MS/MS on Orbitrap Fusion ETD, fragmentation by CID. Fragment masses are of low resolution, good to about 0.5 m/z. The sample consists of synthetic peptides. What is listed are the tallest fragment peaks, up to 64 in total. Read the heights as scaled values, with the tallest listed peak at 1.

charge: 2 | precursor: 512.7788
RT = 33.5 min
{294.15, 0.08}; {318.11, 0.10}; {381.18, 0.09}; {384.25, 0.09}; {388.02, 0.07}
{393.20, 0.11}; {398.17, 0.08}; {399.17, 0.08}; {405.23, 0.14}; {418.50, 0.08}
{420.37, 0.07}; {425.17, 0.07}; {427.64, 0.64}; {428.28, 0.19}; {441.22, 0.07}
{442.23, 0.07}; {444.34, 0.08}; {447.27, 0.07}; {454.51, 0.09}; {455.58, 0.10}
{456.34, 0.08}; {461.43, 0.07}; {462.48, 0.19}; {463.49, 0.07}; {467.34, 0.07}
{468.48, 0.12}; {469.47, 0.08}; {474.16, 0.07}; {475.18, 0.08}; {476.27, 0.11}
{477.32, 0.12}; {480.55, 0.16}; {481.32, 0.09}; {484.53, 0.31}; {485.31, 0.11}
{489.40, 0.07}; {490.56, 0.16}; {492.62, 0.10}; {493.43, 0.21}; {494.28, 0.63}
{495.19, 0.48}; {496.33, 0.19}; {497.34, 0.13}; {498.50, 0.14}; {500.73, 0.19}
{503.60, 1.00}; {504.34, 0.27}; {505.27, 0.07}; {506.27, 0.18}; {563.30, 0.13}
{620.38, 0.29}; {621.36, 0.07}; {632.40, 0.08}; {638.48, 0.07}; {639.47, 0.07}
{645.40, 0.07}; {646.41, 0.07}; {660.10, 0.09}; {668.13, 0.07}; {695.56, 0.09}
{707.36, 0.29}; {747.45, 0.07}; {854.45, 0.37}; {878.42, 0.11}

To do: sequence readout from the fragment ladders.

Precursor (2+) at m/z 512.7788: neutral mass 1023.543 Da.

y ladder (C-terminus first), start = water + proton (19.018):
y2 294.15: +275.13 = maybe C(+57.02) + D, or F + K/Q, or K/Q + M(+15.99); order not shown
y3 393.20: +99.05 = V
y4 506.27: +113.07 = L/I
y5 563.30: +57.03 = G
y6 620.38: +57.08 = G
y7 707.36: +86.98 = S
y8 854.45: +147.09 = F
Going from the last y ion to the whole peptide (MH+): 170.10 = maybe A + V, or G + L/I; order not shown

b ladder from the N-terminus, baseline proton = 1.007:
b? 318.11: +317.10 = maybe M + W; order not shown
b? 405.23: +87.12 = S
b? 632.40: +227.17 = maybe A + R, or K/Q + V, or L/I + N; order not shown
b? 878.42: +246.02 = maybe D + M, or F + V, or M(+15.99) + V; order not shown
Delta mass, final b ion to full peptide (MH+ minus water): 128.12 = K/Q

b 878.42 plus y 294.15 differs from the neutral mass plus two protons by 147.01 = a mass that would fit F, or M(+15.99)

These steps get as far as (170.10 Da)FSGGLV(147.01 Da)(K/Q), leaving the gaps open. L is written for L/I.

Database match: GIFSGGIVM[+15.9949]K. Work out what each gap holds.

The gap of 170.10 is GI, calculated 170.106.
The gap of 147.01 is M[+15.9949], calculated 147.035.
The whole peptide comes to 1023.542 Da, against 1023.543 measured.

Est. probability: 99%
Annotated peaks: 503.60 precursor-H2O++; 427.64 y8++; 854.45 y8; 484.53 y9++; 707.36 y7; 620.38 y6; 506.27 y4; 405.23 b4; 563.30 y5; 393.20 y3; 878.42 b9; 318.11 b3; 632.40 b7; 294.15 y2; 621.36 y6 13C